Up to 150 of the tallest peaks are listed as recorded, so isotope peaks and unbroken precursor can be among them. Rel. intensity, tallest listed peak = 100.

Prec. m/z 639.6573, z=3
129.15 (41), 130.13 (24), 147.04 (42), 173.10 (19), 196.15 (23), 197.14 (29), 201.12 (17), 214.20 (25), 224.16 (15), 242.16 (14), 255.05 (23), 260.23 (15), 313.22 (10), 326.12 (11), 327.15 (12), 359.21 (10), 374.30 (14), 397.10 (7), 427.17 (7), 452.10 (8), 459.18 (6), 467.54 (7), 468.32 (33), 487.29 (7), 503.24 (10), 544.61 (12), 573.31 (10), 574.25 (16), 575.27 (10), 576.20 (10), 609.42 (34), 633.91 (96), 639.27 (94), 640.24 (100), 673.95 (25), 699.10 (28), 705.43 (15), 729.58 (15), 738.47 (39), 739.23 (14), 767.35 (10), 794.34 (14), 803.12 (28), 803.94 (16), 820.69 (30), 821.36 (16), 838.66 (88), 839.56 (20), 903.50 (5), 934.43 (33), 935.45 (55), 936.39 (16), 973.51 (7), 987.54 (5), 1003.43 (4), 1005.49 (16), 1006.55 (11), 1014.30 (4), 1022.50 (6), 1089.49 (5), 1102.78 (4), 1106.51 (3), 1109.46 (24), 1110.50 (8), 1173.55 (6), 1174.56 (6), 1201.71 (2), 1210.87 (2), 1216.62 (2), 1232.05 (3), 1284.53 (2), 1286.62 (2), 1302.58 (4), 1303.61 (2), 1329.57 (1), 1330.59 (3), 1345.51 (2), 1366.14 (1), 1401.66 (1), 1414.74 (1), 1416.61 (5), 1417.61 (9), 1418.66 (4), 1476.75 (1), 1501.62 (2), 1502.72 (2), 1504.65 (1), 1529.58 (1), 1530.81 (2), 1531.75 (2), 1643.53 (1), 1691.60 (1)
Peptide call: QLAEEEGTRSVVDENIK (secure, 98%)
Mods: none
Share of listed intensity explained: 42%
Backbone bonds with an ion: 11 of 16
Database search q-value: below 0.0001
Source protein: acetyl-CoA carboxylase (acaca.S, A0A1L8H7I7)
Residues: 2279-2295
Neutral mass: 1915.950 Da
Residues the ladder does not order: Q1-L2, G7-R9, S10-V11, V12-D13
Ions assigned:
633.91: p-H2O+++
838.66: y15++
147.04: y1
129.15: y1-H2O
738.47: y13++
609.42: y11++
820.69: b15-H2O++
803.12: y14++
699.10: b13-H2O++
673.95: y12++
214.20: a2
224.16: b2-H2O
260.23: y2
729.58: y13-H2O++
242.16: b2
374.30: y3
794.34: y14-NH3++ or y14-H2O++
359.21: y6++
313.22: b3
503.24: y4
452.10: y8++
903.50: y8
1014.30: b9
1414.74: b13

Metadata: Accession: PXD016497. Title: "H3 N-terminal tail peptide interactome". Sample source (organism): Xenopus laevis. Recorded for this sample: material: egg extract; extract: biotinylated H3.3 N-terminal tail peptide pull-down, streptavidin beads. Digestion protease: trypsin. Instrument used: Orbitrap Fusion. Fragmentation used: HCD. Fragment m/z values are accurate only to about 0.5.